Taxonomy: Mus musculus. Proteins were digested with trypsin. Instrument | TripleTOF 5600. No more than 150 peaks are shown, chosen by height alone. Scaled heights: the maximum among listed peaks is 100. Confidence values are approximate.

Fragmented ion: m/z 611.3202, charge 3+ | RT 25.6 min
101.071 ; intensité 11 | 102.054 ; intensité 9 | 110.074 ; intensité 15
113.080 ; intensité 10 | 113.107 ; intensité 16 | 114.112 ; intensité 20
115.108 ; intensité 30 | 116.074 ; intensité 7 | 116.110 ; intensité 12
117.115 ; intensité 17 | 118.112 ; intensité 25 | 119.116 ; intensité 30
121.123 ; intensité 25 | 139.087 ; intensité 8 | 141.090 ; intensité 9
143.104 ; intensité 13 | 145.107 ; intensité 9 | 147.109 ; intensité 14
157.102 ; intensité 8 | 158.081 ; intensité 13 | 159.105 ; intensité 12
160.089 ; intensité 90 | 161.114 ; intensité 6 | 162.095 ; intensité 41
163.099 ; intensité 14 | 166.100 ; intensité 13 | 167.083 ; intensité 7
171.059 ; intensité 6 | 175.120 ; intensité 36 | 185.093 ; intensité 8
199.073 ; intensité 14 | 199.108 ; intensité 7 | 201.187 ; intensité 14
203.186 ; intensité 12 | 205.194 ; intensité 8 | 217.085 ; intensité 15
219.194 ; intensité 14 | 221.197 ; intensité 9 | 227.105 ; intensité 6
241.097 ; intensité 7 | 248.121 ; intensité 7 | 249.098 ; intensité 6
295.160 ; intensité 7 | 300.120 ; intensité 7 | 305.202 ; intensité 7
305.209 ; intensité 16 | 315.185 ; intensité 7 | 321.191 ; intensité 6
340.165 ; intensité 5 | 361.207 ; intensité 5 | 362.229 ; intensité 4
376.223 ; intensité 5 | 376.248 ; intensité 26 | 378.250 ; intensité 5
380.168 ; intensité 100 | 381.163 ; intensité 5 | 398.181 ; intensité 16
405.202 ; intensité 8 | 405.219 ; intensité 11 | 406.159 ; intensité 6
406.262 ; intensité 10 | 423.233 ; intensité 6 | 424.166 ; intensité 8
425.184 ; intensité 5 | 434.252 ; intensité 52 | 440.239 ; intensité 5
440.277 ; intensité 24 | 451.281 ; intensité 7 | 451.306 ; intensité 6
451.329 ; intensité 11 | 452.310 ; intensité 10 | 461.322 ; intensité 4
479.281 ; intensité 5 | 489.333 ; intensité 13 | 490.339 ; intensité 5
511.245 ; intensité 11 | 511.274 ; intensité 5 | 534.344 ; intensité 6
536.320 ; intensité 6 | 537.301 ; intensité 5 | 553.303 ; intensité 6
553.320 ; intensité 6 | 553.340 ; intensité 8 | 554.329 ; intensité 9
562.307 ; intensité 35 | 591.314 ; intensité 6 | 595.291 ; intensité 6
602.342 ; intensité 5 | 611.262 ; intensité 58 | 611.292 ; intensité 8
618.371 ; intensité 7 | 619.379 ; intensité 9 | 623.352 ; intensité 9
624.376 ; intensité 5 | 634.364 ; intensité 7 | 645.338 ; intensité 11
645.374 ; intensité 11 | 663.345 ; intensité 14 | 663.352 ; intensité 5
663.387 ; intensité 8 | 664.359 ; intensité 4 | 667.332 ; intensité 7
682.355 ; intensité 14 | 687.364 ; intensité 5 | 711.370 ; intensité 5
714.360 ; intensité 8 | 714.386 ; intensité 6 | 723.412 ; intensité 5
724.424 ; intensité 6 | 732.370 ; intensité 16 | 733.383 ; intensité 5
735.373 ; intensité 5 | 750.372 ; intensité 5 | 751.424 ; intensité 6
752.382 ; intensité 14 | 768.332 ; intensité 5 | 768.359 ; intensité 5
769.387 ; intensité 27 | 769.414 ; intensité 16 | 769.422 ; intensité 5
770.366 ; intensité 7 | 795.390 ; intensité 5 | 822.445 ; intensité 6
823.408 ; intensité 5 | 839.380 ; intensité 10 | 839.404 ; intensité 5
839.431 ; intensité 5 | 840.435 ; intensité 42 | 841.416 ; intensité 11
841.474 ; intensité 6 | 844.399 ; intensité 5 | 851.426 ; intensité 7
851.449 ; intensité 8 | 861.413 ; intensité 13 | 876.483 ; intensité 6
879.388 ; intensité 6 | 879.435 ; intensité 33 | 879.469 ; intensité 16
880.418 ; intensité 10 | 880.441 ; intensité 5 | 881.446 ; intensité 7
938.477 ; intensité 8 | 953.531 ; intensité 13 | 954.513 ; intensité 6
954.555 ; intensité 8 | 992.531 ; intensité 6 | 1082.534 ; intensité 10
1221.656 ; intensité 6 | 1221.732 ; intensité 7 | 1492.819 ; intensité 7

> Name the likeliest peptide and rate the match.
[iTRAQ8plex]-EQTSELASELQHR
Match confidence: confident, 99%

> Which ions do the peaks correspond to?
y1 = 175.120, y3 = 440.239, y4 = 553.320, y5 = 682.355, y6 = 769.387, y7 = 840.435, y8 = 953.531, b1 = 434.252, b2 = 562.307, b3 = 663.352, b5 = 879.435, b6 = 992.531, y6-NH3 = 752.382, y7-NH3 = 823.408, b3-H2O = 645.338, b4-H2O = 732.370, b5-H2O = 861.413, a1 = 406.262, Imm-Q = 101.071, Imm-E = 102.054, Imm-H = 110.074, tag reporter = 113.107, tag reporter = 114.112, tag reporter = 115.108, tag reporter = 116.110, tag reporter = 117.115, tag reporter = 118.112, tag reporter = 119.116, b3 13C = 664.359, b5 13C = 880.441

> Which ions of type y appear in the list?
y1, y3, y4, y5, y6, y7 and y8.